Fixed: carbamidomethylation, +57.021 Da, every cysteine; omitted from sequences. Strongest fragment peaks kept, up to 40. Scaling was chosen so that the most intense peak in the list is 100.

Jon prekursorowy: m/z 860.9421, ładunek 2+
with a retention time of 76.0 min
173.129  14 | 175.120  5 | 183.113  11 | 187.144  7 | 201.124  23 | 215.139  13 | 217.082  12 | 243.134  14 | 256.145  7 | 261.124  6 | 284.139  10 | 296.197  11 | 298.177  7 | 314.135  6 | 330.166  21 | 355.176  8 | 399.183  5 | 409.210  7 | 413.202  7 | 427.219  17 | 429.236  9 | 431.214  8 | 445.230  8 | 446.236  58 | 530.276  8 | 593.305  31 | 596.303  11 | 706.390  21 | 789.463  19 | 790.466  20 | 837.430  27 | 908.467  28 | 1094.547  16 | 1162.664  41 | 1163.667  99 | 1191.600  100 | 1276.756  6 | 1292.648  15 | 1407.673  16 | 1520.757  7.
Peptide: VTLDTPWAMLFPSSR
Confidence: 99%
Formula: C79H121N19O22S | Theoretical neutral mass: 1719.8654 Da | Error: +2.5 ppm | Matched intensity: 67% | Cleavages seen: 11 of 14 | Protein match: Phosphatidylglycerol--prolipoprotein diacylglyceryl transferase (lgt, Q7N8U5) | Position in protein: 156-170 | Protein's organism: Photorhabdus laumondii | Observed mass: 1719.870 Da | Stretches of unproven order: V1-T2, P12-S14
Peak assignments: 173.129 is a2; 175.120 is y1; 183.113 is b2-H2O; 187.144 is internal TL-CO; 201.124 is b2; 215.139 is internal TL; 217.082 is internal DT; 256.145 is internal PW-CO; 284.139 is internal PW; 296.197 is b3-H2O; 314.135 is internal DTP; 330.166 is internal TLD; 355.176 is internal PWA; 427.219 is internal LDTP; 429.236 is b4; 431.214 is internal TLDT; 446.236 is y4; 593.305 is y5; 596.303 is y10++; 706.390 is y6; 837.430 is y7; 908.467 is y8; 1094.547 is y9; 1191.600 is y10; 1292.648 is y11; 1407.673 is y12; 1520.757 is y13

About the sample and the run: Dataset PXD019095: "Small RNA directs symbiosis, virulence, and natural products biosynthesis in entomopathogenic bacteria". Taxonomy: Photorhabdus laumondii. The protease used was trypsin. Measured on Q Exactive.